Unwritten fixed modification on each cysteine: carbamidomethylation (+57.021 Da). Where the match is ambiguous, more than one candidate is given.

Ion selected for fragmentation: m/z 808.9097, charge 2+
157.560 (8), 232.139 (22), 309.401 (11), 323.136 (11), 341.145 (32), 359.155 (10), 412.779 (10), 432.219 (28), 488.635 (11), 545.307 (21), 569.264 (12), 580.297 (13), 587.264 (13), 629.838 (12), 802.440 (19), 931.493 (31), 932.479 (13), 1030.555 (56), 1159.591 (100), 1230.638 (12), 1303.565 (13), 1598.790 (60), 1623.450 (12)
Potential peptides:
1. ETQVEVEEKLAEGR: 0.99
Modifications: none | Calculated mass: 1615.8053 Da | Precursor mass error: -0.3 ppm | Bond coverage: 8 of 13 | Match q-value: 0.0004 | Observed mass: 1615.805 Da
Ions assigned: 1159.591 [y10], 1030.555 [y9], 341.145 [b3-H2O], 931.493 [y8], 432.219 [y4], 232.139 [y2], 545.307 [y5], 802.440 [y7], 580.297 [y10²⁺], 587.264 [b5], 569.264 [b5-H2O], 629.838 [y11²⁺], 359.155 [b3]

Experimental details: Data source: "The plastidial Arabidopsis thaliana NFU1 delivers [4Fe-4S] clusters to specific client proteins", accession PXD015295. Sample from Arabidopsis thaliana. Conditions of this sample: material: seedlings; time: 14 days; extract: anti-GFP co-immunoprecipitate. Proteolytic enzyme: trypsin. Instrument | Q Exactive. Processing: isotope clusters collapsed and converted to charge 1; other peaks left as measured.